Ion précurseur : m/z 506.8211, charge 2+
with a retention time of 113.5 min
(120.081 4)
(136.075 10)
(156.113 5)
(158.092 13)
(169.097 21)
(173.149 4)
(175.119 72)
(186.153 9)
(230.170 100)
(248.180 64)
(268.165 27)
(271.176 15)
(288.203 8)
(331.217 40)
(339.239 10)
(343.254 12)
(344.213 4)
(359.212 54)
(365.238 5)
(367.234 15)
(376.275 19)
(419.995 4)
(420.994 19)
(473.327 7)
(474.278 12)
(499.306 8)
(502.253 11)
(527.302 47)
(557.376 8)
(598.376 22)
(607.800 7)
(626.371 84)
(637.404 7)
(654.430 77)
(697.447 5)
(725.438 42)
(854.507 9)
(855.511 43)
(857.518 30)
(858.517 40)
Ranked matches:
#1 [TMT6plex]-EPAVVLR [0.99]
Elemental formula: C43[13C]4H82N11[15N]O12
Calculated monoisotopic mass: 1011.6280 Da
Precursor error: -0.3 ppm
Explained intensity: 67%
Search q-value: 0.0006
Source protein: Collagen alpha-6(VI) chain (COL6A6, A6NMZ7)
Species: Homo sapiens
Stretches of unproven order: none
Peak assignments:
230.170 → intact tag
626.371 → b4
654.430 → y6
175.119 → y1
359.212 → b1
527.302 → b3
725.438 → b5
331.217 → a1
268.165 → PAV internal
598.376 → a4
169.097 → PA internal
271.176 → y2-NH3
367.234 → PAVV internal
158.092 → y1-NH3
557.376 → y5
288.203 → y2
499.306 → a3
637.404 → y6-NH3
697.447 → a5

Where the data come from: Source organism: Homo sapiens. Conditions of this sample: material: lung tissue; clinical group: never-smoker lung adenocarcinoma without EGFR or ALK alteration; extract: tryptic peptides, high-pH reversed-phase fraction, global proteome; fraction: 10. Enzyme used for proteolysis: trypsin. The fragmentation method was HCD, and the measurements were made on Q Exactive.